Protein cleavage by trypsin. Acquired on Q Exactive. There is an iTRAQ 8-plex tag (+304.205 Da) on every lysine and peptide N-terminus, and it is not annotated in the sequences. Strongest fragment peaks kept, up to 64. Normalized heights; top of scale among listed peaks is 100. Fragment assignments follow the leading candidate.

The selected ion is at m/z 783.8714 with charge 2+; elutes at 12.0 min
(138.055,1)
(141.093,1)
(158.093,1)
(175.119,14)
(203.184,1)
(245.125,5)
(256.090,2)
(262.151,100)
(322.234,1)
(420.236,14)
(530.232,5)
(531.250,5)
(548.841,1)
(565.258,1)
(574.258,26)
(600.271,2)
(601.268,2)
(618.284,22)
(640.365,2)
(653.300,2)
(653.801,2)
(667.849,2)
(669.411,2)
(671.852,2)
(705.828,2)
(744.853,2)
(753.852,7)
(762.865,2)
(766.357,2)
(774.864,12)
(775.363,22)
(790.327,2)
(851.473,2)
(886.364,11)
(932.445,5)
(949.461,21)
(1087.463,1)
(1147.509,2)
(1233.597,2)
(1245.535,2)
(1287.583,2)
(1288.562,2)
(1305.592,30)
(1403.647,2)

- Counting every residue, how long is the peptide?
  13 residues.

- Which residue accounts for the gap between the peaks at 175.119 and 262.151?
  The residue matching the gap of 87.032 is serine (S), residue mass 87.032.

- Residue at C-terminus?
  That is arginine (R).

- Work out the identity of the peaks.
  158.093 y1-NH3
175.119 y1
245.125 y2-NH3
262.151 y2
420.236 b1
531.250 y5
565.258 y12-H2O^2
574.258 y12^2
600.271 y6-H2O
601.268 y6-NH3
618.284 y6
653.300 b11^2
653.801 b11^2 M+1
774.864 precursor-H2O^2
775.363 precursor-NH3^2
790.327 y8
932.445 b7-NH3
949.461 b7
1147.509 y12
1287.583 b11-H2O
1288.562 b11-NH3
1305.592 b11

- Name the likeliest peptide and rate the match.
  DGGSRGDSPGDSR, 99%